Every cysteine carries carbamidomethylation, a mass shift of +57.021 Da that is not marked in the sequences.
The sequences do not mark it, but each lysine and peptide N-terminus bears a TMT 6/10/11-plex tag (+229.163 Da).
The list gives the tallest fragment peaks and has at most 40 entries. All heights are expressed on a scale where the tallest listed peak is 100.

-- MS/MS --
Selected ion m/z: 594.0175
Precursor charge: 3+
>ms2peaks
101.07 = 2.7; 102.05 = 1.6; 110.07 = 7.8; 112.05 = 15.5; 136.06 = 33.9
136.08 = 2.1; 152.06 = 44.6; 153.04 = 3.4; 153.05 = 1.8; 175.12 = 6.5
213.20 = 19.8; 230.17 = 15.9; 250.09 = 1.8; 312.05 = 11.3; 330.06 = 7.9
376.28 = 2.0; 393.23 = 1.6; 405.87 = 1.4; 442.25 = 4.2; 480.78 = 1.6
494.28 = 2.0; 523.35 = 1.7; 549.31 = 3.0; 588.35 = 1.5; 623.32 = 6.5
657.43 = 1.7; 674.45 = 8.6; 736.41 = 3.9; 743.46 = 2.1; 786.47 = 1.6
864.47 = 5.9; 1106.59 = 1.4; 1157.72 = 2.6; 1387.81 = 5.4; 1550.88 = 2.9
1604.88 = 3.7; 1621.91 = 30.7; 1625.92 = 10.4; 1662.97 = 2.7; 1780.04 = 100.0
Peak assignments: 101.07 -> Q immonium, 102.05 -> E immonium, 136.08 -> Y immonium, 175.12 -> y1, 230.17 -> cleaved tag, 393.23 -> b1, 494.28 -> b2, 588.35 -> precursor-NH3 3+, 623.32 -> b3, 657.43 -> y4-NH3, 674.45 -> y4, 736.41 -> b4, 786.47 -> y5-NH3, 864.47 -> b5, 1106.59 -> b7, 1157.72 -> y8, 1387.81 -> y10, 1780.04 -> precursor
Likeliest peptide: YTELQLEAAKR 0.90
Modified residues: only the fixed ones
Calculated mass: 1779.0296 Da
Cleavages seen: 7 of 10
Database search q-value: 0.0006
Organism: Homo sapiens
Observed mass: 1779.031 Da

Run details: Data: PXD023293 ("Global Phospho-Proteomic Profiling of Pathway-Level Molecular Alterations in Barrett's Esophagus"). Species: Homo sapiens. Proteolytic enzyme: trypsin. The experiment used Q Exactive HF-X as its mass spectrometer. Multiply charged fragments may be listed at their singly charged m/z, since the data were charge-deconvoluted.